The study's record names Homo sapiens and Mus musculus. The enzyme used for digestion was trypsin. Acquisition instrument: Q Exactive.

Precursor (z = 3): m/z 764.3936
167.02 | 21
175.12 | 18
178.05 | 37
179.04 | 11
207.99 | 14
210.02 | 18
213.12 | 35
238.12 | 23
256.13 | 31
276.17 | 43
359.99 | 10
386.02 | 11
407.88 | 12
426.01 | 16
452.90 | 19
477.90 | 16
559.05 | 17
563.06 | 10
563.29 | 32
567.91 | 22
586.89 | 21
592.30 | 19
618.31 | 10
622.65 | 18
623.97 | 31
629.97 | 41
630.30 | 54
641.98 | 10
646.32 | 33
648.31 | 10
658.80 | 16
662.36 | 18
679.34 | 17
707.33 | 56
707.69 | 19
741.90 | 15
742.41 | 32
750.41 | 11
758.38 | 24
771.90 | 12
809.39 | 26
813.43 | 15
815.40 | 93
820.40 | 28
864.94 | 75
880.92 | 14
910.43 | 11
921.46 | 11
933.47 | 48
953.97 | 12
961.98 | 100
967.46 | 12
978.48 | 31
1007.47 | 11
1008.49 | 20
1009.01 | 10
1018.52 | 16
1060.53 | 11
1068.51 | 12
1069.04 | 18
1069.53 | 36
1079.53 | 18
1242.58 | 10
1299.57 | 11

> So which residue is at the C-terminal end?
Arginine, R.

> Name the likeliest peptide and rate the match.
GPTLGHVSLLPENDRWNETR (confidence 90%)

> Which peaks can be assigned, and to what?
175.12 (y1); 238.12 (b3-H2O); 256.13 (b3); 276.17 (y2); 563.29 (b6); 658.80 (y10(2+)); 662.36 (b7); 679.34 (y17(3+)); 758.38 (prec-H2O(3+)); 815.40 (y13(2+)); 864.94 (y14(2+)); 933.47 (y15(2+)); 961.98 (y16(2+)); 1008.49 (b18(2+)); 1018.52 (y17(2+)); 1060.53 (y18-NH3(2+)); 1069.04 (y18(2+)); 1069.53 (y18(2+) M+1); 1299.57 (y10-NH3)